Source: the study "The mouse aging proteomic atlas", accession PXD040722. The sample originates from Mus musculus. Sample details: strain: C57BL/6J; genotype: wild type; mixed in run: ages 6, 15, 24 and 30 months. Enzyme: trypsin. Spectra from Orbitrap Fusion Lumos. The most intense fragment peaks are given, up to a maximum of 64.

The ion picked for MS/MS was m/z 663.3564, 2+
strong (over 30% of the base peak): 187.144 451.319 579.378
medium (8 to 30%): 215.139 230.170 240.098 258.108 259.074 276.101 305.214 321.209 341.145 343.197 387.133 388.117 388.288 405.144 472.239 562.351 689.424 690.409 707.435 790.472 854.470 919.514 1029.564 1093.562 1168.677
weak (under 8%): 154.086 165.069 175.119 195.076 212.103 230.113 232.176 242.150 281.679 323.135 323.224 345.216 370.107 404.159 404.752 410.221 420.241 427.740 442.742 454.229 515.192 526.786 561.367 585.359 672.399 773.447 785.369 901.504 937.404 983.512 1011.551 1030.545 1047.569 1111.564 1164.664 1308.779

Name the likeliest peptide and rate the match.
TIQEM[Oxidation]QQK[TMTpro]
Match confidence: firm

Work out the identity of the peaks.
187.144 -> a2; 215.139 -> b2; 230.113 -> int QE-CO; 240.098 -> int QE-H2O; 242.150 -> int IQ; 258.108 -> int QE; 276.101 -> int M[Oxidation]Q; 305.214 -> intact tag; 343.197 -> b3; 387.133 -> int QEM[Oxidation]-H2O; 404.159 -> int M[Oxidation]QQ; 405.144 -> int QEM[Oxidation]; 427.740 -> y4²⁺; 451.319 -> y1; 454.229 -> b4-H2O; 472.239 -> b4; 561.367 -> y2-H2O; 562.351 -> y2-NH3; 579.378 -> y2; 689.424 -> y3-H2O; 690.409 -> y3-NH3; 707.435 -> y3; 790.472 -> y4-CH4SO; 854.470 -> y4; 919.514 -> y5-CH4SO; 983.512 -> y5; 1047.569 -> y6-CH4SO; 1093.562 -> y6-H2O; 1111.564 -> y6

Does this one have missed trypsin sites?
No.

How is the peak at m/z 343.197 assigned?
The peak at m/z 343.197 belongs to b3, i.e. the first 3 residues (TIQ), charge 1+.